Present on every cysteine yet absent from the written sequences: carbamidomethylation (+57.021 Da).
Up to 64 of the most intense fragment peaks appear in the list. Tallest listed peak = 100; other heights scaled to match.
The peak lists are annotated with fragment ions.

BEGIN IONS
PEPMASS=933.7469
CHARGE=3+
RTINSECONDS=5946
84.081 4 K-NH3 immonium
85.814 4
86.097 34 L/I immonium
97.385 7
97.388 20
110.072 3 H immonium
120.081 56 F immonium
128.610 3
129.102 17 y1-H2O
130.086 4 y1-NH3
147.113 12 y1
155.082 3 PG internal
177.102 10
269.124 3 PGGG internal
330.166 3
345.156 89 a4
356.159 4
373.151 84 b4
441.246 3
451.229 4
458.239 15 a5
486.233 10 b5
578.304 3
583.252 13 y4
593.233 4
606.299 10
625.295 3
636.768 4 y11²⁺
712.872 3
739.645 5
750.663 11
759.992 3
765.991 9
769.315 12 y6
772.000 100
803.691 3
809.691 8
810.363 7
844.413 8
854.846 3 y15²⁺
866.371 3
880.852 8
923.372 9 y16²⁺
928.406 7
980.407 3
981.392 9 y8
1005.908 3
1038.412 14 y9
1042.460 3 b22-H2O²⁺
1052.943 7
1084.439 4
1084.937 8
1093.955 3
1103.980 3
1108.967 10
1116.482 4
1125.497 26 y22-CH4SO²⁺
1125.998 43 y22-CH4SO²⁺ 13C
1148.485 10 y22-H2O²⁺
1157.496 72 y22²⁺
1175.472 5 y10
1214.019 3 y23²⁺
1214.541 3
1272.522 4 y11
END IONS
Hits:
  (pyro)-QGGFLPGGGSLHSTM(ox)TPHGPDADCFEK, fairly high, 90%
Mods: cyclisation to pyroglutamate on the N-terminus and oxidation on M15 | Elemental formula: C120H175N33O41S2 | Calculated mass: 2798.2065 Da | Share of listed intensity explained: 65% | Bond coverage: 11 of 26 | Protein: Homogentisate 1,2-dioxygenase (HGD, Q93099)

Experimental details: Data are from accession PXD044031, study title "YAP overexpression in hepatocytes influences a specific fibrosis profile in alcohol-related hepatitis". Source organism: Homo sapiens. Sample details: material: liver tissue; extract: insoluble fraction (RIPA pellet re-extraction). Proteolysis was carried out with trypsin. Tandem mass spectra were obtained on Q Exactive Plus by means of HCD fragmentation.